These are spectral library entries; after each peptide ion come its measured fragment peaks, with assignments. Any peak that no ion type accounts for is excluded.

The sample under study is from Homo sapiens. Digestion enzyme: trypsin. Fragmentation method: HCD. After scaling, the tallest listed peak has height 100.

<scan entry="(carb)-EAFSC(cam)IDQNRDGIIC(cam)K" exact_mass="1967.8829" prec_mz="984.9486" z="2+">
<mz_values>1725.818 1662.768 1634.764 1578.744 1549.675 1532.649 1521.679 1491.705 1436.598 1331.687 1218.587 1201.562 1200.581 1103.567 1086.540 975.504 898.930 861.456 590.333 552.285 478.193 460.182 420.227 391.162 307.143 306.146 290.117 289.134 274.122 244.093 173.056 147.113 133.043 130.086 129.102 120.081</mz_values>
<intensity_values>9 10 19 34 12 9 17 19 12 20 30 8 9 17 10 10 9 10 9 9 11 8 31 27 100 10 11 18 11 77 51 9 9 8 6 31</intensity_values>
<assignment>"y14" "b14" "a14" "y13" "b13" "b13-NH3" "a13" "y12" "b12" "y11" "y10" "y10-NH3" "y10-H2O" "y9" "y9-NH3" "y8" "y15(2+)" "y7" "y5" "y9(2+)" "b4" "b4-H2O" "y3" "b3" "y2" "int AFS" "y2-NH3" "y2-H2O" "int C(cam)I" "b2" "b1" "y1" "imm C(cam)" "y1-NH3" "y1-H2O" "imm F"</assignment>
</scan>
Chance of being right: 0.99